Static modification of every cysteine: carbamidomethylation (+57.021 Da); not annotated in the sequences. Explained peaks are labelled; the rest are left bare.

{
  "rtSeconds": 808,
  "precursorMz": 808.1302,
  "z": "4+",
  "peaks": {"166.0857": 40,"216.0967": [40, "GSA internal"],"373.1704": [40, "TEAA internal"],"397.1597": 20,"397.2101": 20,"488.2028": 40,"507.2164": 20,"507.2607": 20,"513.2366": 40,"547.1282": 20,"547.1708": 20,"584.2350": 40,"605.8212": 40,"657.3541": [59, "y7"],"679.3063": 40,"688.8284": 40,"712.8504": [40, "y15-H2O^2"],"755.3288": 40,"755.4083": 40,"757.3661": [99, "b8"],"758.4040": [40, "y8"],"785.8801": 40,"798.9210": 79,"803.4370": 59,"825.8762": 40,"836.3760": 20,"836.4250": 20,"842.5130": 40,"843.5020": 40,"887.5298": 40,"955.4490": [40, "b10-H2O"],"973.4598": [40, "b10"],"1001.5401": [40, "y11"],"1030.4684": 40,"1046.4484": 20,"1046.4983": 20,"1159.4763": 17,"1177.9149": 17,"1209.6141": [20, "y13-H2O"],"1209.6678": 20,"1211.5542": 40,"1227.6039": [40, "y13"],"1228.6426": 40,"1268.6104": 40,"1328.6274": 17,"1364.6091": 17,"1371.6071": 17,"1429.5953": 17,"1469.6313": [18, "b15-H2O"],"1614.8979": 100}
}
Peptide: VVADTEAASEPNTSDSAAANTPETAATTPGSAPK
Match confidence: 60%

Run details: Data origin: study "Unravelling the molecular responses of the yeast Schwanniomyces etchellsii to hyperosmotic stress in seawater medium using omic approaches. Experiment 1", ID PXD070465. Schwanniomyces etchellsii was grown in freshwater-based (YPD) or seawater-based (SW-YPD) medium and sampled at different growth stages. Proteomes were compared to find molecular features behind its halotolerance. Experimental condition: organism: Schwanniomyces etchellsii; strain: CECT 11406; material: yeast cells. The proteins underwent trypsin digestion. The peptides were measured on TripleTOF 6600+.